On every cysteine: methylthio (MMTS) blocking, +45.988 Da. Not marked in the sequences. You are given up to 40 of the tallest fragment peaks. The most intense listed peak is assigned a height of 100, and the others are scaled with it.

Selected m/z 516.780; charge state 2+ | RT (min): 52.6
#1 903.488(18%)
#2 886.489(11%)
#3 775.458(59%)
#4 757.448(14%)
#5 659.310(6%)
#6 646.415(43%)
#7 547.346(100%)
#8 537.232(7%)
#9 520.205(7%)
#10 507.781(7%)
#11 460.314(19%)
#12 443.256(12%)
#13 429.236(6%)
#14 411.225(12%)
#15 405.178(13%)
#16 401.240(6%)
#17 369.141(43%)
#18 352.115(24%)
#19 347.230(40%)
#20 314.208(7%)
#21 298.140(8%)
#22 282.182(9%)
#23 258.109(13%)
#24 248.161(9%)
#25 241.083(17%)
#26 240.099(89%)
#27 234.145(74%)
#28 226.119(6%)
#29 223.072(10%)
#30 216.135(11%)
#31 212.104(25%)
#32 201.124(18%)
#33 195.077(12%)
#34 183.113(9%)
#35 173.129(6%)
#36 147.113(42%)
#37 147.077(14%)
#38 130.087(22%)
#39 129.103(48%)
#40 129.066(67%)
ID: EQEVSLLSK, high
PTMs: none | Formula: C44H77N11O17 | Calculated mass: 1031.5499 Da | Share of listed intensity explained: 74% | Bond coverage: 7 of 8 | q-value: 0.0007
Explained peaks:
#1 903.488(18%) unassigned
#2 886.489(11%) y8-NH3
#3 775.458(59%) y7
#4 757.448(14%) y7-H2O
#5 659.310(6%) unassigned
#6 646.415(43%) y6
#7 547.346(100%) y5
#8 537.232(7%) unassigned
#9 520.205(7%) unassigned
#10 507.781(7%) parent-H2O²⁺
#11 460.314(19%) y4
#12 443.256(12%) y8-H2O²⁺
#13 429.236(6%) internal EVSL
#14 411.225(12%) unassigned
#15 405.178(13%) unassigned
#16 401.240(6%) internal SLLS
#17 369.141(43%) b3-H2O
#18 352.115(24%) unassigned
#19 347.230(40%) y3
#20 314.208(7%) internal SLL
#21 298.140(8%) unassigned
#22 282.182(9%) unassigned
#23 258.109(13%) b2
#24 248.161(9%) unassigned
#25 241.083(17%) b2-NH3
#26 240.099(89%) b2-H2O
#27 234.145(74%) y2
#28 226.119(6%) unassigned
#29 223.072(10%) unassigned
#30 216.135(11%) y2-H2O
#31 212.104(25%) unassigned
#32 201.124(18%) internal SL
#33 195.077(12%) unassigned
#34 183.113(9%) internal SL-H2O
#35 173.129(6%) internal SL-CO
#36 147.113(42%) y1
#37 147.077(14%) unassigned
#38 130.087(22%) y1-NH3
#39 129.103(48%) y1-H2O
#40 129.066(67%) unassigned

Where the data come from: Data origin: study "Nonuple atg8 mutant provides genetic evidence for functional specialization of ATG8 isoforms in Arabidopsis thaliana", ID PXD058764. The biological material was derived from Arabidopsis thaliana. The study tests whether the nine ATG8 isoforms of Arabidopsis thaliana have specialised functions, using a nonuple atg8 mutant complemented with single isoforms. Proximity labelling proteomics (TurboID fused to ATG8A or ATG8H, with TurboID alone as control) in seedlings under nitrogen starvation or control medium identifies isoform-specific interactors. Recorded for this sample: strain: Col-0; material: seedlings, 7-day-old; extract: streptavidin pull-down of biotinylated proteins, on-bead trypsin digest. Digestion enzyme: trypsin. Instrument and fragmentation method: Orbitrap Exploris 480, HCD.